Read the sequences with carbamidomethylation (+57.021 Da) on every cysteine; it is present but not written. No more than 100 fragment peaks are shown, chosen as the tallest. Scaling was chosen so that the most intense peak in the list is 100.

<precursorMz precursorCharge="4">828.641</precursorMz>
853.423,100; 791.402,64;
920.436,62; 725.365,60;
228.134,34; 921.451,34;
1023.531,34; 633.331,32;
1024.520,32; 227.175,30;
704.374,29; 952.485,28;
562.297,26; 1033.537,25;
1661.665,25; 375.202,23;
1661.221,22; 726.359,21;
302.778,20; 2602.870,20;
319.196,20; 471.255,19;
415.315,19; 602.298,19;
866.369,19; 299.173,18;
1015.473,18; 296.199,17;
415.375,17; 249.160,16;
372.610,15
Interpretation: LIAPVVAYLCHESCEDNGSYIESAAGWATK
Chance of being right: 90%
Alternatives: n/a
Modified residues: only the fixed ones
Intensity explained: 33%
From protein: Peroxisomal multifunctional enzyme type 2 (Mfe2, Q9VXJ0)
Species: Drosophila melanogaster
Observed mass: 3310.535 Da
Residues whose order the peaks leave open: A3-Y20, G26-W27, A28-K30
What each peak is:
227.18: b2
296.20: internal-PVV
319.20: y3
562.30: y5
633.33: y6
704.37: y7
791.40: y8
920.44: y9
1033.54: y10

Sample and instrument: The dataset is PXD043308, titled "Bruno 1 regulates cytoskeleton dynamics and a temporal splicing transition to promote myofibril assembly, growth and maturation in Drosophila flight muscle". Taxonomy: Drosophila melanogaster. Conditions of this sample: material: flight muscle. Protease used: trypsin. Recorded with HCD fragmentation (instrument: Q Exactive HF).